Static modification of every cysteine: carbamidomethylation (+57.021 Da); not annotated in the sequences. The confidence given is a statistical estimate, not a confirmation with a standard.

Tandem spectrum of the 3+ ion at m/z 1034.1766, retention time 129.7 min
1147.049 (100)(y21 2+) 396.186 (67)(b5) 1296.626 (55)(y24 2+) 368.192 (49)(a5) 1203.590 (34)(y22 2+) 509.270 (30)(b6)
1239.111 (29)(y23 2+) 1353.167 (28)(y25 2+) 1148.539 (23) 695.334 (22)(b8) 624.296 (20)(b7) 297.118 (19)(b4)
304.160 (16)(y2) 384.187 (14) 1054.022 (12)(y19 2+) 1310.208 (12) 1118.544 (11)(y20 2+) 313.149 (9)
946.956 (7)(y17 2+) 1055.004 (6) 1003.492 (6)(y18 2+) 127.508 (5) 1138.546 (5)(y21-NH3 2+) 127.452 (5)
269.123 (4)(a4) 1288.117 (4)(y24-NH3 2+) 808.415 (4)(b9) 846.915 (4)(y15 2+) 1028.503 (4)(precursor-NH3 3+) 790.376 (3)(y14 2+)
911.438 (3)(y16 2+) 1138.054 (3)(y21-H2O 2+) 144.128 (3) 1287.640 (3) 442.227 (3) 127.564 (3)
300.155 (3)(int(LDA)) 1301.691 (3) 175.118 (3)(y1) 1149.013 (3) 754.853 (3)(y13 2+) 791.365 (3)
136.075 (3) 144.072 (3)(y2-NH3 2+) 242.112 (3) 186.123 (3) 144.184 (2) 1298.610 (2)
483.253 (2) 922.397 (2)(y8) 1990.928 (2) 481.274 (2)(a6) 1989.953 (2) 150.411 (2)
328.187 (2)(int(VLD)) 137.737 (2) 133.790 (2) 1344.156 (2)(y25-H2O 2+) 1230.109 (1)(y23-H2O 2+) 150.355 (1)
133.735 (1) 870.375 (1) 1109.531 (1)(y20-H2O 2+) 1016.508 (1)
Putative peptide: [Gln->pyro-Glu]-QAGGVLDAIGETIAEIAETTRVMVSGEDER 99%
Chemical formula: C129H214N36O50S
Calculated mass: 3099.5030 Da
Precursor mass error: +1.6 ppm
Bond coverage: 17 of 29
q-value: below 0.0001
Residues whose order the peaks leave open: Q1-G4, E18-V22, M23-D28

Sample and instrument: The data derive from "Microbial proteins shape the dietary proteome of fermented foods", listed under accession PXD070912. The sample: material: tempeh; extract: SDS lysate, S-Trap tryptic peptides. Enzyme used for proteolysis: trypsin. Instrument and fragmentation method: Orbitrap Exploris 480, HCD.